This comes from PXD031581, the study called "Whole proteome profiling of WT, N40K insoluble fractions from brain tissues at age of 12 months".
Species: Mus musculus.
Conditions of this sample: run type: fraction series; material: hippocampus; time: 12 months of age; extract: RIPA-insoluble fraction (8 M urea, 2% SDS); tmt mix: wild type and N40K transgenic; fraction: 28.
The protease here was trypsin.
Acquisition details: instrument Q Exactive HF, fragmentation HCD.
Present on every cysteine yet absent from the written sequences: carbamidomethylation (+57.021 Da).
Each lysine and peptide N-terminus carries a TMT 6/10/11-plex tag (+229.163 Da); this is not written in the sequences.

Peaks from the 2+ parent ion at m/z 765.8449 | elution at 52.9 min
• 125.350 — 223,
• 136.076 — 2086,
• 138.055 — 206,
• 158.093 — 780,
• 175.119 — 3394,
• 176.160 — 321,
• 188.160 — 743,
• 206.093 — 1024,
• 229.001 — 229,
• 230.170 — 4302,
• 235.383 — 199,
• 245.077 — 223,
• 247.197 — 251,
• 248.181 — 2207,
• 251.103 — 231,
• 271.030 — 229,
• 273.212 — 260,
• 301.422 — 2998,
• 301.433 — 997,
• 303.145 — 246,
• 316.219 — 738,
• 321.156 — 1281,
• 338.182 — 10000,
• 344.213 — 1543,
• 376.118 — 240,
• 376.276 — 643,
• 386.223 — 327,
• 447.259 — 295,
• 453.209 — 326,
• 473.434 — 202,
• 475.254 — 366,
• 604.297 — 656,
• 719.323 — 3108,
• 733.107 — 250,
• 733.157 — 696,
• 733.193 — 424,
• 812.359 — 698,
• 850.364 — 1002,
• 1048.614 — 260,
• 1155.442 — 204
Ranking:
1. NMQ[Deamidated]DMVEDYR: almost certain
Formula: C60[13C]4H100N15[15N]O23S2
Calculated monoisotopic mass: 1529.6693 Da
Precursor mass error: +3.9 ppm
Bond coverage: 8 of 9
Protein match: Keratin, type II cytoskeletal 1 (KRT1, P04264)
Residues: 258-267
Precursor neutral mass: 1529.675 Da
Peak annotations: 136.08: imm(Y) | 158.09: y1-NH3 | 175.12: y1 | 230.17: intact tag | 245.08: int. Q[Deamidated]D | 316.22: a1 | 321.16: y2-NH3 | 338.18: y2 | 344.21: b1 | 376.12: int. MQ[Deamidated]D | 447.26: a2 | 453.21: y3 | 475.25: b2 | 604.30: b3 | 719.32: b4 | 812.36: y6 | 850.36: b5